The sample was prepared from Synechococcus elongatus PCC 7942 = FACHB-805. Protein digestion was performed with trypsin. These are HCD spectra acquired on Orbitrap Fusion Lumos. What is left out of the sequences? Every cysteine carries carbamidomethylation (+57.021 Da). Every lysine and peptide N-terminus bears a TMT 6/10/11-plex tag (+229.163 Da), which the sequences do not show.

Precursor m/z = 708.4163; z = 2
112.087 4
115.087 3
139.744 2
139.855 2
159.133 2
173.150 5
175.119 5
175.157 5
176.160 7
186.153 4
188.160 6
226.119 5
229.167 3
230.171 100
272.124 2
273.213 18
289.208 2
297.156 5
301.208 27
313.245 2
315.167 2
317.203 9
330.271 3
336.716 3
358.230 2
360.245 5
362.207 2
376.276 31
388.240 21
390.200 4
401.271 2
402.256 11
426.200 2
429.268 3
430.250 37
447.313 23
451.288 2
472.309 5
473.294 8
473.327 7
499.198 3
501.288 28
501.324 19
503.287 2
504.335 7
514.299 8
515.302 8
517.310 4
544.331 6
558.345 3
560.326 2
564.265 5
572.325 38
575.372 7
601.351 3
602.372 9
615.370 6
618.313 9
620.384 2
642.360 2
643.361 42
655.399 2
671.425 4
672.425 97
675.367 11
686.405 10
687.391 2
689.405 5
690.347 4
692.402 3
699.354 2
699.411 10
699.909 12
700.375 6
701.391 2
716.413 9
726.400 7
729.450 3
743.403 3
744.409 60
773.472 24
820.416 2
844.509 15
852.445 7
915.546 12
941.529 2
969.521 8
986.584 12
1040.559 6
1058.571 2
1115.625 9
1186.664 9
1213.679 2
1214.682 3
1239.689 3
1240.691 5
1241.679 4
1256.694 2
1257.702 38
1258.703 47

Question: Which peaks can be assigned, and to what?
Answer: y1 = 376.276, y2 = 447.313, y3 = 575.372, y4 = 672.425, y5 = 773.472, y6 = 844.509, y7 = 915.546, y8 = 986.584, y9 = 1115.625, b1 = 301.208, b2 = 430.250, b3 = 501.288, b4 = 572.325, b5 = 643.361, b6 = 744.409, b8 = 969.521, b9 = 1040.559, y3-NH3 = 558.345, y4-NH3 = 655.399, b6-H2O = 726.400, a1 = 273.213, a2 = 402.256, a3 = 473.294, a4 = 544.331, a5 = 615.370, a6 = 716.413, a8 = 941.529, precursor-H2O^2 = 699.411, precursor-NH3^2 = 699.909, internal PQ = 226.119, internal EAA = 272.124, internal PQA = 297.156, internal AAAT = 315.167, intact tag = 230.171

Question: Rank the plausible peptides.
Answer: AEAAATPQAK (confident)